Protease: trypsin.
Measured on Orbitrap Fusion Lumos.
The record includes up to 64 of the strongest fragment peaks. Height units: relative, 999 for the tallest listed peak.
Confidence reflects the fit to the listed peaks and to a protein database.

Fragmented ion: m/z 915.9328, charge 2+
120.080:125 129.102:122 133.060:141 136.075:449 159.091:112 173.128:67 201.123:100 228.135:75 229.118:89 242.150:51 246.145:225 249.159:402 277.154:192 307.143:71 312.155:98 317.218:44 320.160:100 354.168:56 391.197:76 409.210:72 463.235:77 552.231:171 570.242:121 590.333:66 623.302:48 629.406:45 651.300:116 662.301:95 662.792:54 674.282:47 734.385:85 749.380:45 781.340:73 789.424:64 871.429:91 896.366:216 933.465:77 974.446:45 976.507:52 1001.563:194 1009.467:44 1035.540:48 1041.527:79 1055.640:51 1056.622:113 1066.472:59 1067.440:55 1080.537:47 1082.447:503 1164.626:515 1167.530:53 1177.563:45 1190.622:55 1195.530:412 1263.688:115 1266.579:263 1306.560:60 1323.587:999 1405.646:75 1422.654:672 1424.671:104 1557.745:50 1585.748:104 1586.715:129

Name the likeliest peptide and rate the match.
KFDQMMDWLAGVYIN
P(correct): 99%
Alternative assignments: none in contention

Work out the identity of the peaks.
133.060  y1 +N
246.145  y2 +I
409.210  y3 +Y
391.197  b3 +KFD
781.340  b6 +QMM
896.366  b7 +D
1082.447  b8 +W
1195.530  b9 +L
1266.579  b10 +A
1323.587  b11 +G
662.301  b11²⁺
1422.654  b12 +V
228.135  y2-H2O
229.118  y2-NH3
1306.560  b11-NH3
1405.646  b12-NH3
1167.530  a9
242.150  int(LAG)
249.159  int(YI-CO)
277.154  int(YI)
320.160  int(GVY)
120.080  immonium F
136.075  immonium Y
159.091  immonium W

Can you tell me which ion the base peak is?
mz=1323.587; ion=b11; description=the first 11 residues (KFDQMMDWLAG), charge 1+

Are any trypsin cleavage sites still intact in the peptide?
Missed cleavages: 1; C-terminal to K1.

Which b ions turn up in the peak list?
b3, b6, b7, b8, b9, b10, b11 and b12.